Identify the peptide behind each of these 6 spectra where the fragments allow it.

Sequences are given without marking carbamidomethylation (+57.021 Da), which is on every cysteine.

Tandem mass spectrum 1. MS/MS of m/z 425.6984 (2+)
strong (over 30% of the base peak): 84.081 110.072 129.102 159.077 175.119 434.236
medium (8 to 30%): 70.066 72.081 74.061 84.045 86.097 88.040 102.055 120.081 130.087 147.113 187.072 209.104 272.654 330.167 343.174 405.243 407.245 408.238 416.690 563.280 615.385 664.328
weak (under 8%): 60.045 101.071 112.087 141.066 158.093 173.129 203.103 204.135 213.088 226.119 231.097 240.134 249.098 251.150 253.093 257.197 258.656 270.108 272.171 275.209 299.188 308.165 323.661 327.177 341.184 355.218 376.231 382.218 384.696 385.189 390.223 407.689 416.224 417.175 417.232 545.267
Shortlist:
1. DATESTAR (99%)
PTMs: none
Backbone bonds with an ion: 4 of 7
Species: Homo sapiens
Measured neutral mass: 849.382 Da
Peaks accounted for: {"60.05": "Imm-S", "74.06": "Imm-T", "84.05": "Imm-E-H2O", "88.04": "a1", "102.06": "Imm-E", "112.09": "Imm-R-NH3", "158.09": "y1-NH3", "159.08": "a2", "175.12": "y1", "187.07": "b2", "270.11": "b3-H2O", "323.66": "y6-H2O++", "416.22": "y4-H2O", "416.69": "p-H2O++", "434.24": "y4", "545.27": "y5-H2O", "563.28": "y5", "664.33": "y6"}

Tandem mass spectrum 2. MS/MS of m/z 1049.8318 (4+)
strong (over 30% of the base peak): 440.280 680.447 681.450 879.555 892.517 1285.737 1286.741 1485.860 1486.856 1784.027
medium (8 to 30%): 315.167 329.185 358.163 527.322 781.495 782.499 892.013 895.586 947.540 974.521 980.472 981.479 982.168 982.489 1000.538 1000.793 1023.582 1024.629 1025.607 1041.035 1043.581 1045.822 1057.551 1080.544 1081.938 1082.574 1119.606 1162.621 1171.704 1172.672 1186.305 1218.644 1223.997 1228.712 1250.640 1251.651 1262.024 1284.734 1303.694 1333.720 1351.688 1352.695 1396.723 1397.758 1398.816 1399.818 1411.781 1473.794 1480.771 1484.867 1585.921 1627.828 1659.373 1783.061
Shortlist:
1. VVSQLLAELDGLHSTQDVFVIGATNRPDLLDPALLRPGR (60%)
Measured neutral mass: 4195.298 Da
Peaks accounted for: {"440.28": "y8++", "527.32": "b5", "782.50": "y7", "879.56": "y8", "1043.58": "y29+++", "1119.61": "y31+++", "1162.62": "b33+++", "1186.31": "y33+++", "1224.00": "y34+++", "1659.37": "b31++"}

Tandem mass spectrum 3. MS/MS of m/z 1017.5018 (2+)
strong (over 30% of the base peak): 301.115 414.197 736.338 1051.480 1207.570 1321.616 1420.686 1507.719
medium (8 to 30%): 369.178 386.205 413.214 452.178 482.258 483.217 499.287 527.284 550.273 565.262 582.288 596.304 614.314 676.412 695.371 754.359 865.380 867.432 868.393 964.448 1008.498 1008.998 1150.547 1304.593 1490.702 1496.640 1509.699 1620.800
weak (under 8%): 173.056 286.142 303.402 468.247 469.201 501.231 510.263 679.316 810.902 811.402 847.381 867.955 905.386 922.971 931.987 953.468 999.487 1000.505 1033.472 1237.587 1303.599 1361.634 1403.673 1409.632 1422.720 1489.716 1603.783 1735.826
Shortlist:
1. GDQLLSVNGVSVEGEHHEK (99%)
PTMs: none
Backbone bonds with an ion: 15 of 18
Measured neutral mass: 2032.989 Da
Peaks accounted for: {"173.06": "b2", "286.14": "internal VEG", "301.12": "b3", "386.21": "a4", "413.21": "y3", "414.20": "b4", "499.29": "a5", "527.28": "b5", "550.27": "y4", "596.30": "b6-H2O", "614.31": "b6", "679.32": "y5", "695.37": "b7-H2O", "736.34": "y6", "754.36": "y14++", "810.90": "y15++", "811.40": "b16++", "865.38": "y7", "964.45": "y8", "1008.50": "p-H2O++", "1009.00": "p-H2O++ isotope", "1033.47": "y9-H2O", "1051.48": "y9", "1150.55": "y10", "1207.57": "y11", "1303.60": "y12-H2O", "1304.59": "y12-NH3", "1321.62": "y12", "1420.69": "y13", "1489.72": "y14-H2O", "1507.72": "y14", "1603.78": "b16-H2O", "1620.80": "y15"}

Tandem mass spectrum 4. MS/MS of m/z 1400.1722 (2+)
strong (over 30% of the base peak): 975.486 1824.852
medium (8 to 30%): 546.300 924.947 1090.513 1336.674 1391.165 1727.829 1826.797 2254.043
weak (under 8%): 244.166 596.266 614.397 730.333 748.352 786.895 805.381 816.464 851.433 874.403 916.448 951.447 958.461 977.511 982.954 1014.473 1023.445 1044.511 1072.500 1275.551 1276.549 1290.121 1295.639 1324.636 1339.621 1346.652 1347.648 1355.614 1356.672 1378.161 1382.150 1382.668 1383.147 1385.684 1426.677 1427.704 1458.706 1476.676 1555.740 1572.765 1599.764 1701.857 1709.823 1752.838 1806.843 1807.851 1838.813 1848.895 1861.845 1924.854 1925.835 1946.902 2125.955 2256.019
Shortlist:
1. YGGISTASVDFEQPTRDGLGSDNIGSR (90%)
PTMs: none
Backbone bonds with an ion: 10 of 26
Species: Homo sapiens
Measured neutral mass: 2798.330 Da
Peaks accounted for: {"546.30": "y5", "748.35": "y7", "786.90": "y15++", "805.38": "y8", "916.45": "y17-NH3++", "924.95": "y17++", "951.45": "b10", "958.46": "y10-NH3", "975.49": "y10", "1072.50": "y11-H2O", "1090.51": "y11", "1290.12": "y25++", "1347.65": "y13", "1355.61": "b13", "1391.17": "p-H2O++", "1426.68": "y14-H2O", "1427.70": "y14-NH3", "1555.74": "y15-NH3", "1572.77": "y15", "1709.82": "b16", "1806.84": "b17-H2O", "1807.85": "b17-H2O isotope", "1824.85": "b17", "1848.90": "y17", "1946.90": "y18-NH3", "2254.04": "b22"}

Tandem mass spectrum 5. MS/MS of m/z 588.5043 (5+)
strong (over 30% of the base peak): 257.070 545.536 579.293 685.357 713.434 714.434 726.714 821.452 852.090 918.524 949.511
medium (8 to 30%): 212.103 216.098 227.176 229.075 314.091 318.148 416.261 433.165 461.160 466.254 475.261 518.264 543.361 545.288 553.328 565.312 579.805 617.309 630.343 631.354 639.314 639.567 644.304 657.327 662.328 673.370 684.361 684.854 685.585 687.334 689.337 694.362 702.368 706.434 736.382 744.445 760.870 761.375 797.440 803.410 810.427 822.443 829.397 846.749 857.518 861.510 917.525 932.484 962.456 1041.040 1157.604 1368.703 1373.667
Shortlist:
1. SGPYGVTVPPDLLHHPNPGSITHLNYR (90%)
PTMs: none
Backbone bonds with an ion: 8 of 26
Species: Homo sapiens
Measured neutral mass: 2937.485 Da
Peaks accounted for: {"565.31": "y4", "644.30": "b7-H2O", "662.33": "b7", "684.85": "y12++", "685.36": "y12++ isotope", "694.36": "y18+++", "702.37": "y5", "726.71": "y19+++", "761.38": "b8", "803.41": "y6", "1041.04": "y18++", "1157.60": "y10", "1368.70": "y12", "1373.67": "b26-H2O++"}

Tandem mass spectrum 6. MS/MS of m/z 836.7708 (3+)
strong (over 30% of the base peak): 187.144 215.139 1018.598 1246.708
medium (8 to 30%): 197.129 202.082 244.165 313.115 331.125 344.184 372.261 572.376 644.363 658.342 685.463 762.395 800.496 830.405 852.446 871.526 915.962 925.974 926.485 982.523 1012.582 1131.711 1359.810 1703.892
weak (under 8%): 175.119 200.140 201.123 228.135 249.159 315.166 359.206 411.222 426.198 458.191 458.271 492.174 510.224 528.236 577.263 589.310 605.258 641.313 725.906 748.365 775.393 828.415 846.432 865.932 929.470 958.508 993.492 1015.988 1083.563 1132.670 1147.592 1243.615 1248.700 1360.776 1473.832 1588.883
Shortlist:
1. TLESNLFDDNIDIFADLTVKPK (99%)
PTMs: none
Backbone bonds with an ion: 16 of 21
Measured neutral mass: 2507.291 Da
Peaks accounted for: {"187.14": "a2", "197.13": "b2-H2O", "200.14": "internal NL-CO", "201.12": "internal TV", "202.08": "internal SN", "215.14": "b2", "228.14": "internal NL", "244.17": "y2", "313.12": "internal ESN-H2O", "315.17": "internal SNL", "331.13": "internal ESN", "344.18": "b3", "372.26": "y3", "458.19": "internal DDNI", "492.17": "internal FDDN", "528.24": "b5-NH3", "572.38": "y5", "641.31": "b6-NH3", "658.34": "b6", "685.46": "y6", "800.50": "y7", "852.45": "y15++", "871.53": "y8", "925.97": "y16++", "982.52": "y17++", "1018.60": "y9", "1147.59": "y20++", "1246.71": "y11", "1359.81": "y12", "1473.83": "y13", "1588.88": "y14", "1703.89": "y15"}

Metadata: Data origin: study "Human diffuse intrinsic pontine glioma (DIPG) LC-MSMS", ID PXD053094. The sample was sourced from Homo sapiens. The study examines how H3.3K27M oncohistones drive CREB5/ID1 expression to sustain stem-like states in diffuse intrinsic pontine glioma cells, and how CREB5 cooperates with BRG1. Flag-tag immunoprecipitation coupled with mass spectrometry was used to identify interaction partners of a Flag-tagged bait, compared with an empty-vector control. Recorded for this sample: material: anti-Flag immunoprecipitate from whole-cell lysate; extract: Flag affinity pull-down, SDS-PAGE gel bands. Peptides were generated by digestion with trypsin. Fragmentation by HCD; spectra measured on Q Exactive HF.